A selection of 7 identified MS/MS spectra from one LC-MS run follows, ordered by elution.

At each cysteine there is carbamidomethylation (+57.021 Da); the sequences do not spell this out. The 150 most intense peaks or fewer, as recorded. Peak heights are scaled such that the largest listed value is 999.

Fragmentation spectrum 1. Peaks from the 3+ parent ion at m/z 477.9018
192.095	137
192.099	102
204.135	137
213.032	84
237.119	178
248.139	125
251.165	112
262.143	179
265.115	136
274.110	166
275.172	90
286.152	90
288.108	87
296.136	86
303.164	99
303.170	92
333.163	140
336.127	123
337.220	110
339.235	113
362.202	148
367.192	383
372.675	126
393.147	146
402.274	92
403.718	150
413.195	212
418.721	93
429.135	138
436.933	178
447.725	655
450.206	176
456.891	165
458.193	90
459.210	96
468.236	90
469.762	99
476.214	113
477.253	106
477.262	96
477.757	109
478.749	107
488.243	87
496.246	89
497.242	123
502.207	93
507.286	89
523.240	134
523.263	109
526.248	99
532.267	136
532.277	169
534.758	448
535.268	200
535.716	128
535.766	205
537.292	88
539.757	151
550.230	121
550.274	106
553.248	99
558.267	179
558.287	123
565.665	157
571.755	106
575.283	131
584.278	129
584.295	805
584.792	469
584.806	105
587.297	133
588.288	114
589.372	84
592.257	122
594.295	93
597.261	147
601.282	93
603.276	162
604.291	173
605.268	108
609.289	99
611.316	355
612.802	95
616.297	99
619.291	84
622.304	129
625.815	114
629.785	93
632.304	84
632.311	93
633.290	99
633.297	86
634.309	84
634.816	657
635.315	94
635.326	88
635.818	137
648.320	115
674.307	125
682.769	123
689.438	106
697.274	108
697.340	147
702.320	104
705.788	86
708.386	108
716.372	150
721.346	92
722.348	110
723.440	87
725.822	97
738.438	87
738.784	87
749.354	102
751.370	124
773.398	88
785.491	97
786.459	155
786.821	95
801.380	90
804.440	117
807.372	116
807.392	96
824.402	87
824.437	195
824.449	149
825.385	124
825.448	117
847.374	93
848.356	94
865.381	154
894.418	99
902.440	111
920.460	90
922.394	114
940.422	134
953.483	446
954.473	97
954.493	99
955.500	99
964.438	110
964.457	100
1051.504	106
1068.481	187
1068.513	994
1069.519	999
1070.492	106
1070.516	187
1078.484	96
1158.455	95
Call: YTVDEGRPFYGK
How sure: very high
Alternatives: none found
Source protein: Acetyl-coenzyme A synthetase (NEF87_003461, A0ABY6HX68)
What each peak is:
204.14	y2
367.19	y3
611.32	y5
824.44	y7
953.48	y8
1068.51	y9
534.76	y9 2+
584.30	y10 2+
634.82	y11 2+
265.12	b2
497.24	y4-NH3
594.30	y5-NH3
468.24	y8-H2O 2+
1051.50	y9-NH3
526.25	y9-NH3 2+
575.28	y10-H2O 2+
625.82	y11-H2O 2+
237.12	a2
584.79	y10 2+ isotope
635.32	y11 2+ isotope
635.82	y11 2+ 2nd isotope
954.49	y8 isotope
955.50	y8 2nd isotope
1069.52	y9 isotope
1070.52	y9 2nd isotope

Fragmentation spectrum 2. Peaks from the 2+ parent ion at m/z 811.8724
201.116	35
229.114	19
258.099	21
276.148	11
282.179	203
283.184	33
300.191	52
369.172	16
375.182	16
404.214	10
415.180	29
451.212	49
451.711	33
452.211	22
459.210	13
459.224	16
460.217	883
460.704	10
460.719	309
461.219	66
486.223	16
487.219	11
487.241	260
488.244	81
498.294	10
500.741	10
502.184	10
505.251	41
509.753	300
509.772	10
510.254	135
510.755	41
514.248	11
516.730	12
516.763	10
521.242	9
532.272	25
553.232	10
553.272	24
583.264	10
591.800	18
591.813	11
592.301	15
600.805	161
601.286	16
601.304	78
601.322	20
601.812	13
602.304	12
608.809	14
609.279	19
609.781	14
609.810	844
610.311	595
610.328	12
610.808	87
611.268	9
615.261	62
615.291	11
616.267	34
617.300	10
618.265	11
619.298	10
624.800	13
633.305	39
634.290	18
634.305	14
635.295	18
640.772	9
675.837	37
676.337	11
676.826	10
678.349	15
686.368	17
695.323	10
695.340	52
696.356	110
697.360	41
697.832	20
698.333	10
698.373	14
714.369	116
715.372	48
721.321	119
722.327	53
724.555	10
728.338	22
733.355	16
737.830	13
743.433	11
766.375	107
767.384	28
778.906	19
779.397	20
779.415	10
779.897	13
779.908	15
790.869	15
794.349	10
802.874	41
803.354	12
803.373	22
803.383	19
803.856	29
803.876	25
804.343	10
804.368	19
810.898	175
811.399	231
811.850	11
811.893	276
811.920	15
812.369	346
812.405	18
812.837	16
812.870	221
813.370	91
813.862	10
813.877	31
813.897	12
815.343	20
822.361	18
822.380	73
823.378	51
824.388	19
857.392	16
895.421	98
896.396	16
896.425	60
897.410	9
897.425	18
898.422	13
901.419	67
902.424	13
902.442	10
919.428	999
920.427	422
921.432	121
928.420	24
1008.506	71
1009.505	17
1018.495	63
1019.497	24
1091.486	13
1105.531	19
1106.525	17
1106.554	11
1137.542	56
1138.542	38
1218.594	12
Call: IDEQELEAYQQEK
How sure: high
Alternatives: none found
Source protein: Uncharacterized protein (NEF87_004051, A0ABY6HWK5)
What each peak is:
404.21	y3
532.27	y4
695.34	y5
766.38	y6
895.42	y7
1008.51	y8
1137.54	y9
633.31	y10 2+
697.83	y11 2+
229.11	b2
486.22	b4
615.26	b5
728.34	b6
857.39	b7
928.42	b8
1091.49	b9
375.18	y6-NH3 2+
624.80	y10-NH3 2+
802.87	precursor-H2O 2+
803.35	precursor-NH3 2+
616.27	b5 isotope
698.33	y11 2+ isotope
767.38	y6 isotope
803.37	precursor-H2O 2+ isotope
803.38	precursor-H2O 2+ isotope
803.88	precursor-H2O 2+ 2nd isotope
896.43	y7 isotope
897.43	y7 2nd isotope
898.42	y7 3rd isotope
1009.51	y8 isotope
1138.54	y9 isotope

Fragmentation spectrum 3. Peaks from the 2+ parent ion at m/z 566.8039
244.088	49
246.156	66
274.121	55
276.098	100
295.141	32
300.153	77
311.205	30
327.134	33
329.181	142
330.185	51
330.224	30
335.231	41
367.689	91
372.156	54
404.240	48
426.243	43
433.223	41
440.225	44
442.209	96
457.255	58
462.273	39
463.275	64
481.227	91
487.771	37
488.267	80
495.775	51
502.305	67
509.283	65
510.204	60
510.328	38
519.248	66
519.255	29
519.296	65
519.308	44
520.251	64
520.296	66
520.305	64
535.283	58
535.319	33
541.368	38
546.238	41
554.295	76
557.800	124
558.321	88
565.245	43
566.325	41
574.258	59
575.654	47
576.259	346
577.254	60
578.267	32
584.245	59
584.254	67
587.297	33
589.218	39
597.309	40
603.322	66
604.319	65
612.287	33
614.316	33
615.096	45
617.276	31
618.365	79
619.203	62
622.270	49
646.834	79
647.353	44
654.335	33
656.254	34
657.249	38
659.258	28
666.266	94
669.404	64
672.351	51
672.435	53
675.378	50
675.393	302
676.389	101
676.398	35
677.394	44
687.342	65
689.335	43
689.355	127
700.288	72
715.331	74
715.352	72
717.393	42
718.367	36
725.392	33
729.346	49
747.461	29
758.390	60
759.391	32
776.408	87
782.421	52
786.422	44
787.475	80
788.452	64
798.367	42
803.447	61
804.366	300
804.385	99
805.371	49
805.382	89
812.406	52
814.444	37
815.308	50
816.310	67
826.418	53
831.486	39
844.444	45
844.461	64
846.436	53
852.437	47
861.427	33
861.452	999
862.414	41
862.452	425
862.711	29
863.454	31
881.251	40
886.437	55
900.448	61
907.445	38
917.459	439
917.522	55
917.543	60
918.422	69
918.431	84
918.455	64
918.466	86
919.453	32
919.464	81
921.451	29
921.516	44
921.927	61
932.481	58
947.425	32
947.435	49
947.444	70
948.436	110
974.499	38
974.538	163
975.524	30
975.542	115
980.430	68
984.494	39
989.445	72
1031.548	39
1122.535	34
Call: SALGEGVGMAIK
How sure: very high
Alternatives: none found
Source protein: VWFA domain-containing protein (NEF87_003043, A0ABY6HTT0)
What each peak is:
462.27	y4
519.30	y5
618.37	y6
675.38	y7
861.45	y9
974.54	y10
487.77	y10 2+
329.18	b4
614.32	b7
786.42	y8-H2O
557.80	precursor-H2O 2+
300.15	internal LGE
330.19	b4 isotope
862.45	y9 isotope
863.45	y9 2nd isotope
975.54	y10 isotope

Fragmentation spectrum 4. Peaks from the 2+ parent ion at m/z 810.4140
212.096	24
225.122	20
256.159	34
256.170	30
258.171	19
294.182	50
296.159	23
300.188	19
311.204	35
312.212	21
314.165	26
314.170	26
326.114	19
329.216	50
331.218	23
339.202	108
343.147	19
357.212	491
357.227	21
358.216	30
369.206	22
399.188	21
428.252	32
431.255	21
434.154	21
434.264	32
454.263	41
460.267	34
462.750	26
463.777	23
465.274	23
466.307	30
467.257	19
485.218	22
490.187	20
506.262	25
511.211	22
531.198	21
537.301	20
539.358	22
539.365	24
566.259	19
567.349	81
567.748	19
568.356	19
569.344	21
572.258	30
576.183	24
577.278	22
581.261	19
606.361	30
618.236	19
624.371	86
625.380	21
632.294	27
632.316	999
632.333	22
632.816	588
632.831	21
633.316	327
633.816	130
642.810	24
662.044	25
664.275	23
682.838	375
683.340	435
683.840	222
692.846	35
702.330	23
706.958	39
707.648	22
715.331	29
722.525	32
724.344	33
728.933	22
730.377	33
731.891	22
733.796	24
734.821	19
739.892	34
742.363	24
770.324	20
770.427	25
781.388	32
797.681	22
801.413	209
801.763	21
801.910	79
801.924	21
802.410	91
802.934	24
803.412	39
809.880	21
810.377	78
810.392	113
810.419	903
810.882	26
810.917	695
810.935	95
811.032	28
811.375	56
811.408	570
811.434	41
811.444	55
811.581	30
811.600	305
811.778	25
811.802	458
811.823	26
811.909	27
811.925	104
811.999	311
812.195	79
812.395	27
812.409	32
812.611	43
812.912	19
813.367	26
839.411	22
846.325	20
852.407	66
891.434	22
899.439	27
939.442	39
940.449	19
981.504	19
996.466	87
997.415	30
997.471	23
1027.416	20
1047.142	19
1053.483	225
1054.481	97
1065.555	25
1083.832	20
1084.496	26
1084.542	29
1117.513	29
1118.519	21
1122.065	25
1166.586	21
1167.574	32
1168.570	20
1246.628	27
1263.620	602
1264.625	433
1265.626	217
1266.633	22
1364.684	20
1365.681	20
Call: AALTPLGGSGEELGGYK
How sure: very high
Alternatives: none found
Source protein: Malate dehydrogenase (NEF87_004182, A0ABY6HWK7)
What each peak is:
537.30	y5
852.41	y8
939.44	y9
996.47	y10
1053.48	y11
1166.59	y12
1263.62	y13
632.32	y13 2+
1364.68	y14
682.84	y14 2+
256.17	b3
357.21	b4
454.26	b5
567.35	b6
624.37	b7
730.38	y15-H2O 2+
339.20	b4-H2O
606.36	b7-H2O
329.22	a4
539.36	a6
801.41	precursor-H2O 2+
810.42	precursor 2+
358.22	b4 isotope
568.36	b6 isotope
625.38	b7 isotope
632.82	y13 2+ isotope
633.32	y13 2+ 2nd isotope
633.82	y13 2+ 3rd isotope
683.34	y14 2+ isotope
683.84	y14 2+ 2nd isotope
801.91	precursor-H2O 2+ isotope
802.41	precursor-H2O 2+ 2nd isotope
810.92	precursor 2+ isotope
940.45	y9 isotope
997.47	y10 isotope
1054.48	y11 isotope
1264.63	y13 isotope
1265.63	y13 2nd isotope
1266.63	y13 3rd isotope
1365.68	y14 isotope

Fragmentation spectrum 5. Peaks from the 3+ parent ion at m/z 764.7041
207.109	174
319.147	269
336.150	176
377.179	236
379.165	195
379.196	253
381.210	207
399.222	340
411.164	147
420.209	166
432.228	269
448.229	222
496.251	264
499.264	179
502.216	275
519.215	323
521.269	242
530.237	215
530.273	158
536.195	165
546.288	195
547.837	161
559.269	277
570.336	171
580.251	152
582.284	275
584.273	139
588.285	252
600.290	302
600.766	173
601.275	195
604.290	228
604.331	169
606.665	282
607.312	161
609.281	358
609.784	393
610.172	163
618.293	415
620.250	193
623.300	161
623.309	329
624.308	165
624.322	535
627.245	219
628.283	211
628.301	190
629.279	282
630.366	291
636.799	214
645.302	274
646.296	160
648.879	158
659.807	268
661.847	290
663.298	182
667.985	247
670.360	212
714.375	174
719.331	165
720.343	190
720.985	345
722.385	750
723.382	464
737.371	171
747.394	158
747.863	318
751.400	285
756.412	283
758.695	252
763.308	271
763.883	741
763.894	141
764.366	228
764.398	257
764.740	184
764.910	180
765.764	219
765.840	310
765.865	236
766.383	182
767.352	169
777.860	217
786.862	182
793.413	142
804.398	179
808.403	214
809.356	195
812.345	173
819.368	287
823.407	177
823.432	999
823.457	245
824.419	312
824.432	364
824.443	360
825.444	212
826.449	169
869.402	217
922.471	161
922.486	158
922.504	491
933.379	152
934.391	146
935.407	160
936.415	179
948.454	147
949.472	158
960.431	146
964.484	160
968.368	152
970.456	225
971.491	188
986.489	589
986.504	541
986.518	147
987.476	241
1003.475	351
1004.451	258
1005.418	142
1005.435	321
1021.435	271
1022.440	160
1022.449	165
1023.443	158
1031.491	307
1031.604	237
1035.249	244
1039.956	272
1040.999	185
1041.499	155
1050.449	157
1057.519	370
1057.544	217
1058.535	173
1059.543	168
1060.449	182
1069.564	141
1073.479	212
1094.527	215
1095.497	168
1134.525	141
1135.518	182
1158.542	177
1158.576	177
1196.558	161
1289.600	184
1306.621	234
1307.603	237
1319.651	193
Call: NVYFHDGTSLTAYTVQNSFK
How sure: very high
Alternatives: none found
Source protein: Solute-binding protein family 5 domain-containing protein (NEF87_000790, A0ABY6HLW6)
What each peak is:
381.21	y3
623.31	y5
722.39	y6
823.43	y7
986.49	y8
1057.52	y9
1158.58	y10
377.18	b3
1021.44	b9
1134.53	b10
618.29	b11 2+
1306.62	b12
1073.48	b19 2+
949.47	y17-H2O 2+
1031.49	y18-NH3 2+
502.22	b9-H2O 2+
609.28	b11-H2O 2+
609.78	b11-NH3 2+
1289.60	b12-NH3
645.30	b12-NH3 2+
758.70	precursor-H2O 3+
411.16	internal HDGT
624.31	y5 isotope
723.38	y6 isotope
824.43	y7 isotope
1022.44	b9 isotope
1023.44	b9 2nd isotope
1135.52	b10 isotope

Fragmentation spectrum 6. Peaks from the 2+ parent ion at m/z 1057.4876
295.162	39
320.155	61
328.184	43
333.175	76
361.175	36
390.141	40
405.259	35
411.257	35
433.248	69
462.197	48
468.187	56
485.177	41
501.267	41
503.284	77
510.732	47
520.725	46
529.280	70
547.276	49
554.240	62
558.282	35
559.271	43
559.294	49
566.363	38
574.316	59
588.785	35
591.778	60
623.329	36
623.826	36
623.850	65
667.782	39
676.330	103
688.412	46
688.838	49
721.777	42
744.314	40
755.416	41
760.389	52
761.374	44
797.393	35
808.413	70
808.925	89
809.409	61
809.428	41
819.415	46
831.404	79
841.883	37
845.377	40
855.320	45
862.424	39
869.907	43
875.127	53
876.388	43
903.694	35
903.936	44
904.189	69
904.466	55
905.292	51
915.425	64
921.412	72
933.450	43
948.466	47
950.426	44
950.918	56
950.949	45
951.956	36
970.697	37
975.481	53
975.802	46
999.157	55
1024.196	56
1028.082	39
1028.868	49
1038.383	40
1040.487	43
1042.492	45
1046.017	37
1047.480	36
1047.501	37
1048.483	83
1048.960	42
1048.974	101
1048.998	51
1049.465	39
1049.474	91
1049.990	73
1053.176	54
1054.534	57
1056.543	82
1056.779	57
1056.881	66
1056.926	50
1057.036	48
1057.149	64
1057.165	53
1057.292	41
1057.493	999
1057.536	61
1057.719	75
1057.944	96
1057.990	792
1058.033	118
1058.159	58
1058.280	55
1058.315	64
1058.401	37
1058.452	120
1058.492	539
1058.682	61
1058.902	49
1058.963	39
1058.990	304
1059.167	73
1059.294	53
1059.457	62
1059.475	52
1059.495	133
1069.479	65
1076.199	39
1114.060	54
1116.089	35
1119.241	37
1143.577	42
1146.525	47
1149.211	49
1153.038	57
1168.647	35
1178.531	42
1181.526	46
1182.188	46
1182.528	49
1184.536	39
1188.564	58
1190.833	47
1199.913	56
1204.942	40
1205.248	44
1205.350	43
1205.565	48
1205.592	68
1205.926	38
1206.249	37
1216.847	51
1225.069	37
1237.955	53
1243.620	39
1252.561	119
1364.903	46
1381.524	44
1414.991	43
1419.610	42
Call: ITFANEWANFCDAAGIDAK
How sure: very high
Alternatives: none found
Source protein: UDP-glucose 6-dehydrogenase (NEF87_004130, A0ABY6HWD6)
What each peak is:
333.18	y3
503.28	y5
574.32	y6
760.39	y8
1181.53	y11
1252.56	y12
950.43	y17 2+
433.25	b4
676.33	b6
862.42	b7
933.45	b8
1047.50	b9
529.28	b5-H2O
845.38	b7-NH3
915.43	b8-H2O
1048.48	precursor-H2O 2+
1048.96	precursor-NH3 2+
1057.49	precursor 2+
462.20	internal FANE
1049.47	precursor-NH3 2+ isotope
1182.53	y11 isotope

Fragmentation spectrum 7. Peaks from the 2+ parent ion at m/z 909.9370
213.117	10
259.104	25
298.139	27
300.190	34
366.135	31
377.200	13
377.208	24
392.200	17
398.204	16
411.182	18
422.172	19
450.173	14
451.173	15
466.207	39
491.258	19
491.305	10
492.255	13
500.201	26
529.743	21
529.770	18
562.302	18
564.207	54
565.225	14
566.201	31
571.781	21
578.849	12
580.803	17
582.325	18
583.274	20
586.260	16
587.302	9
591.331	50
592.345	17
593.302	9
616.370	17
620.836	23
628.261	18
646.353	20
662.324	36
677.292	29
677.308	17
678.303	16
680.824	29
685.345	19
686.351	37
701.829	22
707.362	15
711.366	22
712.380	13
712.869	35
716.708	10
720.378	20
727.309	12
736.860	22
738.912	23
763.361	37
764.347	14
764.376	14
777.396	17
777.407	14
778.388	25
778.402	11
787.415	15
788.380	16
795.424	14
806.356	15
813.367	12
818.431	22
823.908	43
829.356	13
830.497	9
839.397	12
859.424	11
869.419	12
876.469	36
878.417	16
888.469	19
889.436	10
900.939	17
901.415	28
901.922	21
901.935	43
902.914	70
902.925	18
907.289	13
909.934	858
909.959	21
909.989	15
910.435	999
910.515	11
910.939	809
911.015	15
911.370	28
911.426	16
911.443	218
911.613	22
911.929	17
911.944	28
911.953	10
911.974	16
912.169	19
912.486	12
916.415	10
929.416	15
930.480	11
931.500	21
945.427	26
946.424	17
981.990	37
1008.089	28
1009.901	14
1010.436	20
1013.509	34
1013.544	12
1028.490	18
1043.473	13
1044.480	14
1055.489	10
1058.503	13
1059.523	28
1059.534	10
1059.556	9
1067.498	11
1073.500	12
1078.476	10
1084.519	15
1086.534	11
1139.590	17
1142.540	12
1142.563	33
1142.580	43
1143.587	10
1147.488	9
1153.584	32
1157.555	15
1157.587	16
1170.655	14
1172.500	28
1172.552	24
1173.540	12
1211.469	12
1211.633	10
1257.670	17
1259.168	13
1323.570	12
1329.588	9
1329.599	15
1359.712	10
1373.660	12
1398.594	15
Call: [Acetyl]-MFENIEHVADTITEK
How sure: very high
Alternatives: none found
Source protein: Carbonic anhydrase (NEF87_002753, A0ABY6HSI0)
What each peak is:
377.20	y3
591.33	y5
777.40	y7
876.47	y8
1013.51	y9
1142.56	y10
571.78	y10 2+
685.35	y12 2+
450.17	b3
564.21	b4
677.29	b5
1329.59	b11
859.42	y8-NH3
763.36	b13-H2O 2+
422.17	a3
901.42	precursor-NH3 2+
778.40	y7 isotope
901.92	precursor-NH3 2+ isotope

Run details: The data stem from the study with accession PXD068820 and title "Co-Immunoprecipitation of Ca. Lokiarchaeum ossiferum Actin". Species sampled: Candidatus Lokiarchaeum ossiferum. Recorded for this sample: material: formaldehyde-crosslinked cell lysate; treatment: anti-Lokiactin antibody pull-down; extract: immunoprecipitation, on-bead digest. Protease used: trypsin. Instrument used: timsTOF HT.